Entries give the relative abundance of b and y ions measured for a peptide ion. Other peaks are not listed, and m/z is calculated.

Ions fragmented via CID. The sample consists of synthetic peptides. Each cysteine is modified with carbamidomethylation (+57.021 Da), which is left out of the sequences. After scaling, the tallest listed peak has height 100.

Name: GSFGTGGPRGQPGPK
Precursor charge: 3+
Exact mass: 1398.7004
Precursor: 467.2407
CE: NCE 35
Ion m/z,INTENSITY,assignment
145.061,6.2,b2
147.113,0.1,y1
244.166,0.1,y2
292.129,2.0,b3
292.164,2.0,y6^2+
301.187,0.1,y3
349.151,2.2,b4
398.240,0.5,y4
409.201,0.2,b9^2+
418.741,0.5,y8^2+
437.712,0.4,b10^2+
447.251,3.6,y9^2+
450.198,2.1,b5
475.762,10.7,y10^2+
501.741,0.4,b11^2+
507.220,0.8,b6
526.286,12.2,y11^2+
526.298,12.2,y5
550.268,0.1,b12^2+
554.797,82.2,y12^2+
564.241,0.6,b7
578.778,0.3,b13^2+
583.320,0.6,y6
627.305,0.3,b14^2+
628.331,100.0,y13^2+
671.847,0.2,y14^2+
836.474,0.1,y8
950.517,0.1,y10
END

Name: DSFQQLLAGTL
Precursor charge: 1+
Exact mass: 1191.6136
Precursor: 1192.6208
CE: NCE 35
Ion m/z,INTENSITY,assignment
350.135,0.1,b3
361.208,0.1,y4
474.292,0.5,y5
478.193,0.6,b4
587.376,3.2,y6
606.252,1.6,b5
715.435,1.9,y7
719.336,14.3,b6
832.420,36.5,b7
843.493,1.8,y8
903.457,81.1,b8
960.479,32.3,b9
990.562,1.8,y9
1061.526,100.0,b10
1077.594,0.3,y10
END

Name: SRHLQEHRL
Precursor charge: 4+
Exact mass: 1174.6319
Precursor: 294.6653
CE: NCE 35
Ion m/z,INTENSITY,assignment
122.574,0.1,b2^2+
127.738,0.2,b3^3+
132.102,8.1,y1
185.440,4.3,y4^3+
191.103,53.2,b3^2+
208.119,0.2,b5^3+
213.135,34.4,y3^2+
228.126,5.1,y5^3+
244.140,27.7,b2
247.645,26.3,b4^2+
251.133,12.4,b6^3+
265.821,53.0,y6^3+
288.203,51.5,y2
296.819,0.3,b7^3+
311.507,100.0,y7^3+
311.675,100.0,b5^2+
341.685,29.6,y5^2+
348.853,71.2,b8^3+
363.541,9.4,y8^3+
376.196,22.2,b6^2+
381.199,70.4,b3
398.227,86.4,y6^2+
425.262,25.1,y3
444.725,6.1,b7^2+
466.757,5.8,y7^2+
494.283,6.5,b4
554.305,6.7,y4
622.342,0.7,b5
682.363,0.4,y5
795.447,0.2,y6
END

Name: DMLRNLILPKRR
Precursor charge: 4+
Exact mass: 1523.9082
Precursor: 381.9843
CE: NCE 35
Ion m/z,INTENSITY,assignment
111.078,0.1,y2^3+
153.777,0.1,y3^3+
166.114,0.3,y2^2+
175.119,2.2,y1
186.127,0.2,y4^3+
223.822,0.4,y5^3+
230.161,0.7,y3^2+
247.075,4.9,b2
258.634,1.1,b4^2+
278.688,5.2,y4^2+
299.212,1.7,y7^3+
315.655,1.3,b5^2+
331.220,0.7,y2
335.230,12.8,y5^2+
337.226,2.6,y8^3+
372.197,7.3,b6^2+
389.260,7.2,y9^3+
391.772,19.8,y6^2+
398.906,0.4,b10^3+
426.954,100.0,y10^3+
428.739,2.2,b7^2+
448.314,2.0,y7^2+
450.939,2.2,b11^3+
459.315,2.6,y3
470.634,8.3,y11^3+
485.281,2.7,b8^2+
505.335,3.4,y8^2+
516.260,1.3,b4
556.368,0.4,y4
583.386,0.1,y9^2+
630.303,1.2,b5
669.452,0.1,y5
705.448,0.1,y11^2+
743.387,0.6,b6
782.536,0.1,y6
856.471,0.1,b7
END

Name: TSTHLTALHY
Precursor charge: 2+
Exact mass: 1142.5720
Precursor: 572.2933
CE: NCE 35
Ion m/z,INTENSITY,assignment
182.081,47.1,y1
189.087,1.3,b2
290.135,2.2,b3
319.140,10.5,y2
321.166,1.0,b6^2+
359.200,2.4,y6^2+
413.227,26.4,b8^2+
427.194,16.0,b4
427.730,16.0,y7^2+
432.224,7.3,y3
478.253,29.6,y8^2+
481.756,100.0,b9^2+
503.261,10.9,y4
521.769,14.4,y9^2+
540.278,41.0,b5
604.309,23.3,y5
641.325,4.0,b6
712.362,46.0,b7
717.393,14.2,y6
825.446,25.0,b8
854.452,6.1,y7
955.500,6.2,y8
962.505,27.6,b9
END

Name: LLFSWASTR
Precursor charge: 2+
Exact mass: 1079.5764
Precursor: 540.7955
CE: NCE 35
Ion m/z,INTENSITY,assignment
175.119,1.0,y1
227.175,26.4,b2
276.167,2.5,y2
310.661,1.5,y5^2+
354.177,0.1,y6^2+
363.199,12.2,y3
374.244,8.6,b3
427.711,51.4,y7^2+
434.236,48.3,y4
461.276,20.8,b4
484.253,5.2,y8^2+
620.315,62.8,y5
647.355,19.5,b5
707.347,37.7,y6
718.392,6.2,b6
805.424,2.7,b7
854.416,100.0,y7
906.472,0.6,b8
967.500,2.2,y8
END

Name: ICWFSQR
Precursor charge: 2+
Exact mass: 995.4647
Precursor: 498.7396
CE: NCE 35
Ion m/z,INTENSITY,assignment
175.119,1.0,y1
269.143,0.1,y4^2+
274.122,28.6,b2
303.178,1.5,y2
362.182,0.6,y5^2+
390.210,10.5,y3
442.198,17.6,y6^2+
460.201,7.7,b3
537.278,20.9,y4
607.270,3.7,b4
694.302,0.4,b5
723.357,100.0,y5
822.360,1.1,b6
883.388,6.2,y6
END

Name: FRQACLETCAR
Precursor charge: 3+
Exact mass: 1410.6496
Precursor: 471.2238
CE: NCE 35
Ion m/z,INTENSITY,assignment
175.119,7.9,y1
203.597,1.3,y3^2+
216.621,1.3,b3^2+
246.156,9.0,y2
252.140,3.9,b4^2+
254.121,24.7,y4^2+
304.177,7.4,b2
318.642,21.5,y5^2+
332.155,51.9,b5^2+
375.184,56.6,y6^2+
388.697,73.5,b6^2+
406.187,22.3,y3
432.235,6.1,b3
453.219,100.0,b7^2+
455.199,14.4,y7^2+
490.718,2.1,y8^2+
503.742,30.2,b8^2+
507.234,92.8,y4
554.747,1.9,y9^2+
583.758,14.1,b9^2+
619.276,15.8,b10^2+
632.798,2.6,y10^2+
636.277,61.1,y5
663.303,26.2,b5
749.361,18.1,y6
776.387,29.8,b6
905.430,5.1,b7
909.392,0.2,y7
1006.477,0.6,b8
END

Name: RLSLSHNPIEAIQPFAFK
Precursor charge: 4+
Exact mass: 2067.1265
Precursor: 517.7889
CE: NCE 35
Ion m/z,INTENSITY,assignment
147.113,0.2,y1
179.116,0.1,b3^2+
183.113,1.0,y3^2+
232.138,0.1,b6^3+
270.152,0.5,b7^3+
270.192,0.5,b2
279.174,0.3,b5^2+
294.181,1.5,y2
302.503,0.4,b8^3+
305.173,10.5,y5^2+
340.198,1.1,b9^3+
357.224,0.7,b3
365.218,1.7,y3
369.203,5.0,y6^2+
383.212,3.0,b10^3+
406.891,18.5,b11^3+
425.745,4.0,y7^2+
444.586,60.6,b12^3+
453.251,1.6,b8^2+
461.263,8.0,y8^2+
470.309,2.0,b4
487.272,28.8,b13^3+
509.793,6.5,b9^2+
512.287,0.8,y4
519.623,0.1,b14^3+
525.785,1.1,y9^2+
533.616,2.4,y14^3+
557.341,1.2,b5
568.646,1.8,b15^3+
571.310,2.2,y15^3+
574.315,14.1,b10^2+
582.327,2.1,y10^2+
592.325,2.4,b16^3+
600.321,0.9,y16^3+
609.340,100.0,y5
609.833,100.0,b11^2+
630.853,1.0,y11^2+
641.348,3.0,b17^3+
666.375,20.8,b12^2+
694.399,1.1,b6
730.404,15.4,b13^2+
737.398,13.6,y6
756.404,0.6,y13^2+
778.931,0.4,b14^2+
808.442,0.5,b7
850.482,0.8,y7
852.465,0.1,b15^2+
856.462,0.1,y15^2+
887.984,0.6,b16^2+
905.495,0.4,b8
921.519,0.5,y8
956.520,0.1,y17^2+
961.518,0.1,b17^2+
1018.579,0.1,b9
1050.562,0.3,y9
END

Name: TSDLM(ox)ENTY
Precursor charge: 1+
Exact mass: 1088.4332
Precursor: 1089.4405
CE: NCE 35
Ion m/z,INTENSITY,assignment
304.114,0.1,b3
397.172,1.6,y3
417.198,1.5,b4
526.214,2.1,y4
564.233,24.8,b5
673.250,16.6,y5
693.276,43.9,b6
786.334,10.8,y6
807.319,53.3,b7
901.361,5.1,y7
908.367,100.0,b8
988.393,0.7,y8
END

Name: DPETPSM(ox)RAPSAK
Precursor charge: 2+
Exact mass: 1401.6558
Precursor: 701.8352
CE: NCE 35
Ion m/z,INTENSITY,assignment
213.087,0.2,b2
218.150,0.1,y2
305.182,0.1,y3
315.190,0.1,y6^2+
342.130,0.7,b3
402.235,1.1,y4
432.224,0.1,y8^2+
443.177,1.4,b4
473.272,0.3,y5
480.750,1.2,y9^2+
531.274,9.3,y10^2+
540.230,0.1,b5
549.748,0.1,b10^2+
595.795,2.6,y11^2+
627.262,0.3,b6
628.782,1.0,b12^2+
629.373,1.0,y6
644.322,100.0,y12^2+
774.297,0.1,b7
776.408,0.2,y7
863.440,0.3,y8
930.399,0.2,b8
960.493,4.5,y9
1001.436,0.9,b9
1061.541,1.2,y10
1098.488,0.1,b10
1185.521,0.1,b11
1190.583,0.2,y11
1256.558,0.5,b12
END

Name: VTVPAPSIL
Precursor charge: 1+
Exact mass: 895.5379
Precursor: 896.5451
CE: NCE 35
Ion m/z,INTENSITY,assignment
300.192,0.1,b3
332.218,0.2,y3
397.245,1.2,b4
429.271,32.0,y4
468.282,1.8,b5
500.308,1.0,y5
565.334,3.8,b6
597.361,100.0,y6
652.366,1.4,b7
696.429,8.6,y7
765.451,9.0,b8
797.477,0.2,y8
END

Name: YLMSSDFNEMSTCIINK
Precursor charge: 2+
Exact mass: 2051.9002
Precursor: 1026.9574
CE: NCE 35
Ion m/z,INTENSITY,assignment
374.240,28.6,y3
408.195,10.5,b3
487.324,20.2,y4
495.227,8.1,b4
548.262,3.3,y9^2+
582.259,7.9,b5
605.284,3.3,y10^2+
647.354,44.0,y5
678.818,2.1,y11^2+
697.286,16.8,b6
748.402,50.9,y6
779.847,6.0,y13^2+
835.434,100.0,y7
844.355,13.2,b7
888.884,41.3,y15^2+
945.426,13.7,y16^2+
958.398,12.2,b8
966.475,69.9,y8
1087.440,23.6,b9
1095.517,54.0,y9
1209.560,66.1,y10
1218.481,31.0,b10
1305.513,4.7,b11
1356.629,37.1,y11
1406.560,9.3,b12
1471.656,40.4,y12
1558.688,34.6,y13
1566.591,9.4,b13
1645.720,38.9,y14
1679.675,21.0,b14
1776.760,18.0,y15
1792.759,25.8,b15
1889.844,0.8,y16
1906.802,9.3,b16
END

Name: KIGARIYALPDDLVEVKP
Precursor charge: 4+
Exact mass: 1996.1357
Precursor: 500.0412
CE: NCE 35
Ion m/z,INTENSITY,assignment
150.108,0.1,b3^2+
172.121,0.3,y3^2+
176.120,0.1,b5^3+
236.642,0.9,y4^2+
242.186,2.2,b2
244.166,3.5,y2
268.169,0.7,b7^3+
286.176,18.8,y5^2+
299.208,2.3,b3
320.219,0.6,b6^2+
329.543,1.1,b9^3+
343.234,11.1,y3
361.894,1.1,b10^3+
370.245,10.4,b4
400.232,2.9,y7^2+
400.236,2.9,b11^3+
437.269,6.8,b8^2+
438.579,9.1,b12^3+
457.745,3.1,y8^2+
472.277,64.4,y4
493.811,0.3,b9^2+
506.271,1.7,y9^2+
526.346,14.2,b5
542.337,2.0,b10^2+
543.307,1.8,y14^3+
552.310,15.6,b15^3+
562.814,1.0,y10^2+
571.345,27.6,y5
585.993,23.5,y16^3+
598.332,1.7,y11^2+
599.851,5.3,b11^2+
623.688,2.3,y17^3+
639.430,3.1,b6
657.364,44.8,b12^2+
684.429,60.1,y6
713.906,62.3,b13^2+
736.406,0.6,y13^2+
763.440,7.3,b14^2+
799.456,0.8,y7
802.493,0.4,b7
814.456,0.4,y14^2+
827.962,16.9,b15^2+
873.531,0.7,b8
877.496,100.0,b16^2+
878.486,33.4,y16^2+
914.483,0.3,y8
941.543,0.1,b17^2+
986.615,0.1,b9
1011.536,0.1,y9
1198.694,0.1,b11
1313.721,0.1,b12
END